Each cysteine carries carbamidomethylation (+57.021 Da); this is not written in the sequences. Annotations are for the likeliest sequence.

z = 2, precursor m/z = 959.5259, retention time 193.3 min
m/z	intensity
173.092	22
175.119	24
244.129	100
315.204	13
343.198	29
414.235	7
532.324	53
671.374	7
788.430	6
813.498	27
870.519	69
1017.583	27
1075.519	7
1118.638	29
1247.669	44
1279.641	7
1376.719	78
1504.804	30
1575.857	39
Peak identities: 173.092 is b2, 175.119 is y1, 244.129 is b3, 315.204 is a4, 343.198 is b4, 414.235 is b5, 532.324 is y4, 671.374 is b7, 788.430 is y14^2, 813.498 is y7, 870.519 is y8, 1017.583 is y9, 1118.638 is y10, 1247.669 is y11, 1376.719 is y12, 1504.804 is y13, 1575.857 is y14
Ranked matches: {"TAAVAKEETFGPLAPLFR": "99%"}
Elemental formula: C89H140N22O25; Calculated monoisotopic mass: 1917.0360 Da; Error: +0.7 ppm; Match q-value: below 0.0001; Taxon: Pseudomonas putida; Residues whose order the peaks leave open: T1-A2, P12-A14, P15-F17

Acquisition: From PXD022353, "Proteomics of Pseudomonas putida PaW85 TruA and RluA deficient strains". The sample material stems from Pseudomonas putida KT2440. Conditions of this sample: strain: PaW85 (KT2440 isogenic); material: whole cells; genotype: rluA deletion; medium: M9 glucose + casamino acids; time: mid-log phase. The digest was prepared with trypsin. The instrument was LTQ Orbitrap XL.